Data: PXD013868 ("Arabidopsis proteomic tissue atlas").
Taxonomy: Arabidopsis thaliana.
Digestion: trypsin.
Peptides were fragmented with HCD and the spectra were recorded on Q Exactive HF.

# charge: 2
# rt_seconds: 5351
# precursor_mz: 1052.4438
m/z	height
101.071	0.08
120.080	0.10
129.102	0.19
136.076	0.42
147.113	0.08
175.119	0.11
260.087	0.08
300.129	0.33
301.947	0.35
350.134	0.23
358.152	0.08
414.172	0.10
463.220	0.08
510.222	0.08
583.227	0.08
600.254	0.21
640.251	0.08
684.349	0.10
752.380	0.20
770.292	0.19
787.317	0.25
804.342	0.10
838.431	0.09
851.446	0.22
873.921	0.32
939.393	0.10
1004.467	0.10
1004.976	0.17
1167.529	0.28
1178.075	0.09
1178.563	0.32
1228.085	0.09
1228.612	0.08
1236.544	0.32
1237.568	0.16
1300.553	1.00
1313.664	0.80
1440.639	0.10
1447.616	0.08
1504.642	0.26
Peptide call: NGQNWGFPTYNWEEM[+15.9949]SK
Certainty: 99%
Molecular formula: C94H126N24O30S
Explained intensity: 50%
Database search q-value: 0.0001
Neutral mass: 2102.873 Da
Peak identities: y(1) +K = 147.113; y(4) +EM[+15.9949]S = 510.222; y(7) +NWE = 939.393; y(10) +PTY = 1300.553; y(11) +F = 1447.616; y(12) +G = 1504.642; b(3) +NGQ = 300.129; b(4) +N = 414.172; b(5) +W = 600.254; b(7) +GF = 804.342; y(1)-18 = 129.102; y(10)-64 = 1236.544; y(12)-64 = 1440.639; b(5)-17 = 583.227; b(6)-17 = 640.251; b(7)-17 = 787.317; internal NWG = 358.152; imm. Q = 101.071; imm. F = 120.080; imm. Y = 136.076